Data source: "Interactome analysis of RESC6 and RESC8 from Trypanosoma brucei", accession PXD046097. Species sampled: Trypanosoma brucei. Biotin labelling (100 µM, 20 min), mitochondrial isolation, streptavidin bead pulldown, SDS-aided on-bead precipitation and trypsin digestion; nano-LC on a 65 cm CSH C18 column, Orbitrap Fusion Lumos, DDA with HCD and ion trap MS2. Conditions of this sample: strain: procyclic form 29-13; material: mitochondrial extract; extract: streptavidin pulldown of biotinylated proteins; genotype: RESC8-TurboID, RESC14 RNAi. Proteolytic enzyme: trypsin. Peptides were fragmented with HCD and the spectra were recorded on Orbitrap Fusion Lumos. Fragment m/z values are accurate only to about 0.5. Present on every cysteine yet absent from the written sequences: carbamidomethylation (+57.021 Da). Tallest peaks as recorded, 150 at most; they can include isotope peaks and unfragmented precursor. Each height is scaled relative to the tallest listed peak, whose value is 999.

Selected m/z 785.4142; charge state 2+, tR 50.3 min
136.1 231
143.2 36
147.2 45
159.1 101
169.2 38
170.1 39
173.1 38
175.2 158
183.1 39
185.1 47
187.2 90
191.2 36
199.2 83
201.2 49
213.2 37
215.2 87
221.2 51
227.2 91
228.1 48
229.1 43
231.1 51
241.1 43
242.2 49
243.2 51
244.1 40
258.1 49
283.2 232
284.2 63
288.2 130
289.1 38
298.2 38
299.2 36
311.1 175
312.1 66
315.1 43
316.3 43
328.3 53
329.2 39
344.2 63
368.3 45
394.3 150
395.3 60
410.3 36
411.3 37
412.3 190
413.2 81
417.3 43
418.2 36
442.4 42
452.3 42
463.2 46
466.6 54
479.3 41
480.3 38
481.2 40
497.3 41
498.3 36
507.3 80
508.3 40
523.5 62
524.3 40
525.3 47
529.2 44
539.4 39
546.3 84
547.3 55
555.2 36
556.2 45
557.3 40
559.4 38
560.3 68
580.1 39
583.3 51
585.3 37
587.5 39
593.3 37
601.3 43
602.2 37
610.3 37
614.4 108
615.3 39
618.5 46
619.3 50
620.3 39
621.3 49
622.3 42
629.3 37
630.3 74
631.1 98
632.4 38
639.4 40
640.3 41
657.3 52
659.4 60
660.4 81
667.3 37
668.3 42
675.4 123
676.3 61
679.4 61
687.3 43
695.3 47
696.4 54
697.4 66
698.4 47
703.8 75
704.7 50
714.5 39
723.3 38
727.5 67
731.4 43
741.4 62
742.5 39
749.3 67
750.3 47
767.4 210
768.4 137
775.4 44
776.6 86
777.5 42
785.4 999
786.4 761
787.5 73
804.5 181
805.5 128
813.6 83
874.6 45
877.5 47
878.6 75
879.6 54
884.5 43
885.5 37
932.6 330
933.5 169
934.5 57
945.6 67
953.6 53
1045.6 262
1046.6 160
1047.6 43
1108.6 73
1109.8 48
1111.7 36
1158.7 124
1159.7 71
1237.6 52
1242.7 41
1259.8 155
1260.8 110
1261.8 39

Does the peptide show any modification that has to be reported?
The answer is no.

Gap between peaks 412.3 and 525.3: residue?
The difference is 113.0, which corresponds to leucine or isoleucine (L/I), residue mass 113.1.

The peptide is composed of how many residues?
It has 12 residues.

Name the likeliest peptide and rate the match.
{"YFTLLKEEEELR": 0.99}

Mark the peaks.
m/z 175.2: y1
m/z 283.2: a2
m/z 288.2: y2
m/z 311.1: b2
m/z 394.3: b3-18
m/z 412.3: b3
m/z 417.3: y3
m/z 497.3: a4
m/z 507.3: b4-18
m/z 525.3: b4
m/z 546.3: y4
m/z 675.4: y5
m/z 676.3: y5 isotope
m/z 776.6: precursor-18^2+
m/z 804.5: y6
m/z 877.5: b7-18
m/z 878.6: b7-17
m/z 879.6: b7-17 isotope
m/z 932.6: y7
m/z 933.5: y7 isotope
m/z 1045.6: y8
m/z 1046.6: y8 isotope
m/z 1158.7: y9
m/z 1159.7: y9 isotope
m/z 1259.8: y10
m/z 1260.8: y10 isotope

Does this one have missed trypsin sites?
Count: 1. Location: after K6.